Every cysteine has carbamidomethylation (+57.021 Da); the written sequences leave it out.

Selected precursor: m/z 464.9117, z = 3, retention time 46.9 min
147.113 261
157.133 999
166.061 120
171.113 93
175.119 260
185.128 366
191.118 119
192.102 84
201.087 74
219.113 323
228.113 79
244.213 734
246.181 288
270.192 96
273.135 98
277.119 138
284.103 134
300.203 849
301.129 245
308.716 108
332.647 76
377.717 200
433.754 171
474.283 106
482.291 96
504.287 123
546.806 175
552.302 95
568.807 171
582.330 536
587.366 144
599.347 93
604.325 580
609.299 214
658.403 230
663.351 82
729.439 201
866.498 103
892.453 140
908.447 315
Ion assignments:
175.119 → y1
273.135 → a2
301.129 → b2
332.647 → b5^2
433.754 → y7^2
474.283 → y3
546.806 → y9^2
587.366 → y4
658.403 → y5
729.439 → y6
866.498 → y7
Possible sequences:
* YHPEHAAILWR (0.99)
Modifications: none
Chemical formula: C66H93N19O15
Precursor mass error: +2.5 ppm
Intensity explained: 19%
Bonds covered: 7 of 10
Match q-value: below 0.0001
Precursor neutral mass: 1391.713 Da
Order not fixed by the main ion series: Y1-H2, P3-E4, L9-W10

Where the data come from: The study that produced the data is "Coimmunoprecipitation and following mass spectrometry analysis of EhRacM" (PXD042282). The sample under study is from Entamoeba histolytica HM-1:IMSS. Recorded for this sample: strain: HM-1:IMSS; material: trophozoites; genotype: HA-EhRacM overexpression; treatment: DSP crosslinking; medium: BIS medium; extract: anti-HA co-immunoprecipitation eluate. Digestion enzyme: trypsin. Instrument | Orbitrap Fusion Lumos.